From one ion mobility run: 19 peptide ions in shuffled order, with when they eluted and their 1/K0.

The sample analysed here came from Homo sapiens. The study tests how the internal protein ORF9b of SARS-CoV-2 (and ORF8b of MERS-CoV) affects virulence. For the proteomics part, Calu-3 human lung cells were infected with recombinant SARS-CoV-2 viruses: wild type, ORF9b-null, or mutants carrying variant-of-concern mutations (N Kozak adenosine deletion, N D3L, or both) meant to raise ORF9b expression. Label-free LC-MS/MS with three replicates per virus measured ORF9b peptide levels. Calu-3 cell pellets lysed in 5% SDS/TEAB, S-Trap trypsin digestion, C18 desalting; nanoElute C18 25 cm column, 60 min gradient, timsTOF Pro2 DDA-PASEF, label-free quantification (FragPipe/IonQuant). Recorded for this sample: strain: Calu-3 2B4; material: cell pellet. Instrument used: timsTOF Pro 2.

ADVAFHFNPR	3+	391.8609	26.6	0.747
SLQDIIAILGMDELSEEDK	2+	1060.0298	56.9	1.229
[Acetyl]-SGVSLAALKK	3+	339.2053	30.2	0.706
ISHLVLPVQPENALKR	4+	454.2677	33.6	0.814
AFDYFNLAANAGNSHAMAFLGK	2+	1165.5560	47.1	1.297
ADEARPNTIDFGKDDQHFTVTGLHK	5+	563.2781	29.6	0.893
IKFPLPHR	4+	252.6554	22.1	0.635
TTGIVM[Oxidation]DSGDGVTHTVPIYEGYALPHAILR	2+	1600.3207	43.4	1.518
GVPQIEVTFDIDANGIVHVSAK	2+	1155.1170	49.2	1.414
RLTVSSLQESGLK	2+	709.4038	25.6	1.013
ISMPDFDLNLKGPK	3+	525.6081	41.6	0.841
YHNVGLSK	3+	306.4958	9.0	0.689
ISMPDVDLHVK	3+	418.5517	35.4	0.756
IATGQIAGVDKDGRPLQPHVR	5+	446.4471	23.1	0.786
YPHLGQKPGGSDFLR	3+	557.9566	25.9	0.848
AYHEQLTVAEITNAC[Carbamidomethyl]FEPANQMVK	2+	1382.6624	41.6	1.419
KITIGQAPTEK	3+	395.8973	15.4	0.709
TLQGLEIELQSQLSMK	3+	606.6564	58.1	0.883
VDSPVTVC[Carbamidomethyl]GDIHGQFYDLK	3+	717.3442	38.9	0.896